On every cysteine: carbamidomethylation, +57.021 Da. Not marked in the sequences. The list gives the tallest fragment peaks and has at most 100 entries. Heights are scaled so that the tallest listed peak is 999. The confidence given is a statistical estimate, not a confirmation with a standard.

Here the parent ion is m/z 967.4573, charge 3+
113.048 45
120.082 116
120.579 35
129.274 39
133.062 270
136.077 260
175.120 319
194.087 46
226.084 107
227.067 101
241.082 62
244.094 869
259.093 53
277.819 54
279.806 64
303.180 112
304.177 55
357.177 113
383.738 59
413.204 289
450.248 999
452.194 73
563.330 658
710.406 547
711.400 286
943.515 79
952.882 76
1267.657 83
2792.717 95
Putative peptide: DQLPSLDSDSPLSDYGEEELFIFQR
Confidence: good, 90%
Calculated mass: 2899.3400 Da
Error: +3.5 ppm
Bonds covered: 7 of 24
Protein match: Dynein axonemal assembly factor 8 (DNAAF8, Q8IYS4)
Position in protein: 32-56
Protein's organism: Homo sapiens
Order not shown by the fragments: D1-Q2, P4-L20
Explained peaks: 175.120 [y1], 303.180 [y2], 450.248 [y3], 563.330 [y4], 710.406 [y5], 244.094 [b2], 357.177 [b3], 226.084 [b2-H2O], 227.067 [b2-NH3], 241.082 [int EE-H2O], 259.093 [int EE], 413.204 [int PSLD], 120.082 [Imm-F], 136.077 [Imm-Y]

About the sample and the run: Taxon: Homo sapiens. The digestion used trypsin. Fragmentation type: HCD.